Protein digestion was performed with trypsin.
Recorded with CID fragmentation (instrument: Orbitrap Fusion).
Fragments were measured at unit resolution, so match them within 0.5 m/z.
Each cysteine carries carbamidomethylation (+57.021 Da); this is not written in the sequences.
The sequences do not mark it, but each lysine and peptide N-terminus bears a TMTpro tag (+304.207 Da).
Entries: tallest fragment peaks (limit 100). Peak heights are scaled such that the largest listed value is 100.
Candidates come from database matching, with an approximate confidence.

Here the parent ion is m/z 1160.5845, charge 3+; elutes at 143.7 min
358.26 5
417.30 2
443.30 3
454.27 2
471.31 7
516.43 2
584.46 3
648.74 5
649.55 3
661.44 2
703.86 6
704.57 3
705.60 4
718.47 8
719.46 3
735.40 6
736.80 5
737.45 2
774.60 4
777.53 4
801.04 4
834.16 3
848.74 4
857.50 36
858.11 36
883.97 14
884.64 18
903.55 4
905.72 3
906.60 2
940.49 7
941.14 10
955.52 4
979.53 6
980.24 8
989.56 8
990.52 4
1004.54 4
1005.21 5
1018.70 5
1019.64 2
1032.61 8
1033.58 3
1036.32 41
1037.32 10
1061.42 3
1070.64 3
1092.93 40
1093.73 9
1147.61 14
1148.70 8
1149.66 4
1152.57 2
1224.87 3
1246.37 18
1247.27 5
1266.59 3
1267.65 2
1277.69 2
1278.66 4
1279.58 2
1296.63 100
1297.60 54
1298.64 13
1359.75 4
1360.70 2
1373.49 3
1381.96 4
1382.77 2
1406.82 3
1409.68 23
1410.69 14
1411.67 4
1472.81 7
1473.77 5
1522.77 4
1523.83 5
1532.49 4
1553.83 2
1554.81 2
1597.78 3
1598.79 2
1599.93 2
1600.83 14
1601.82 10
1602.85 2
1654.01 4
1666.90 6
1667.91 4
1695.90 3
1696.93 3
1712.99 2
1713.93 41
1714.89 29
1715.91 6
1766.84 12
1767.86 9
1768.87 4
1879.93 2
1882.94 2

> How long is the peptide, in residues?
Number of residues: 27.

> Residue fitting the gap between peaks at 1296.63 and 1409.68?
Between the peaks lies a gap of 113.05, matching leucine or isoleucine (L/I), for which the residue mass is 113.08.

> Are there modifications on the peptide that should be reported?
No, nothing to report.

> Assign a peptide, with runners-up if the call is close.
- EVQLEEDPDLQLPFLLPEDGYSCDVVR | very high

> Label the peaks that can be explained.
735.40 = y6 | 955.52 = y8 | 1070.64 = y9 | 1296.63 = y11 | 1409.68 = y12 | 1522.77 = y13 | 1766.84 = y15 | 883.97 = y15^2+ | 1879.93 = y16 | 940.49 = y16^2+ | 1224.87 = y21^2+ | 1523.83 = y26^2+ | 661.44 = b3 | 774.60 = b4 | 903.55 = b5 | 1032.61 = b6 | 1147.61 = b7 | 1359.75 = b9 | 1472.81 = b10 | 1600.83 = b11 | 1713.93 = b12 | 857.50 = b12^2+ | 979.53 = b14^2+ | 1036.32 = b15^2+ | 1092.93 = b16^2+ | 471.31 = y4-NH3 | 1278.66 = y11-H2O | 1695.90 = b12-H2O | 1033.58 = b6 13C | 1148.70 = b7 13C | 1297.60 = y11 13C | 1360.70 = b9 13C | 1410.69 = y12 13C | 1473.77 = b10 13C | 1601.82 = b11 13C | 1714.89 = b12 13C | 1767.86 = y15 13C

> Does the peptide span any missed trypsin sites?
No missed sites.

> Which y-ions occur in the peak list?
y6, y8, y9, y11, y12, y13, y15, y16, y21 and y26.

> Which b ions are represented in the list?
b3, b4, b5, b6, b7, b9, b10, b11, b12, b14, b15 and b16.

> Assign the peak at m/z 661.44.
mz=661.44; ion=b3; description=the first 3 residues (EVQ), charge 1+